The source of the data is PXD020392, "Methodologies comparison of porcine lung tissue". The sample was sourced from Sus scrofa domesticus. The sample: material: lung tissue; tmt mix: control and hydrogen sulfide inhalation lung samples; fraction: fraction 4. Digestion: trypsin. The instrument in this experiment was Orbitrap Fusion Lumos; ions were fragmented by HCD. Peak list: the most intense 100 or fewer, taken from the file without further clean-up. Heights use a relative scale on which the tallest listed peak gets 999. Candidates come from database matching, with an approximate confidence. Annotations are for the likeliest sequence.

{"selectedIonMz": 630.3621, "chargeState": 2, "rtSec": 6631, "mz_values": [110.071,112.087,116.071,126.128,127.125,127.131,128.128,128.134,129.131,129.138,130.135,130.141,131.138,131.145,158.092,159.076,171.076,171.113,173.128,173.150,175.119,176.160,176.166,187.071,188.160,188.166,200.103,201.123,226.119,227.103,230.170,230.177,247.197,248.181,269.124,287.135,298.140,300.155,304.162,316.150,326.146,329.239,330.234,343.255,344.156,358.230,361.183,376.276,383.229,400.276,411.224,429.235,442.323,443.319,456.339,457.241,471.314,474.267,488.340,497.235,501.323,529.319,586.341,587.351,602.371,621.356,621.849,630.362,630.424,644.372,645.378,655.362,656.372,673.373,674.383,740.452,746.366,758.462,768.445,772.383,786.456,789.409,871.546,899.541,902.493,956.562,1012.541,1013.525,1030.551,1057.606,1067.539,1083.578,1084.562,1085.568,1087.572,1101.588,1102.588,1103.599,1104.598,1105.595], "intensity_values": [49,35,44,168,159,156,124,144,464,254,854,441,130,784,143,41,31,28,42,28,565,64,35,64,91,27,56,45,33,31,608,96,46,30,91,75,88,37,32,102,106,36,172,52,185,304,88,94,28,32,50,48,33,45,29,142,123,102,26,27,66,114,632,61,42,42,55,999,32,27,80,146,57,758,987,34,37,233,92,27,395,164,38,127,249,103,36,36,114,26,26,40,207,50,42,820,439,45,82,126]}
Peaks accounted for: 112.087 is Imm-R-NH3, 126.128 is reporter, 127.125 is reporter, 127.131 is reporter, 128.128 is reporter, 128.134 is reporter, 129.131 is reporter, 129.138 is reporter, 130.135 is reporter, 130.141 is reporter, 131.138 is reporter, 131.145 is reporter, 158.092 is y1-NH3, 159.076 is internal GE-CO, 171.113 is internal LG, 173.128 is internal SI-CO, 175.119 is y1, 187.071 is internal GE, 201.123 is internal SI, 230.170 is whole tag, 287.135 is y2-NH3, 298.140 is internal LDS-H2O, 300.155 is internal LGE, 304.162 is y2, 316.150 is internal LDS, 330.234 is a1, 344.156 is y3-NH3, 358.230 is b1, 361.183 is y3, 429.235 is internal LDSI, 443.319 is a2, 457.241 is y4-NH3, 471.314 is b2, 474.267 is y4, 586.341 is b3, 621.356 is precursor-H2O^2, 621.849 is precursor-NH3^2, 630.362 is precursor^2, 645.378 is a4, 655.362 is b4-H2O, 673.373 is b4, 674.383 is y6, 758.462 is a5, 768.445 is b5-H2O, 772.383 is y7-NH3, 786.456 is b5, 789.409 is y7, 871.546 is a6, 899.541 is b6, 902.493 is y8, 956.562 is b7
Interpretation: [TMT6plex]-QLDSILGER [55%] or [TMT6plex]-QLDSLLGER [45%]
Neutral mass: 1258.710 Da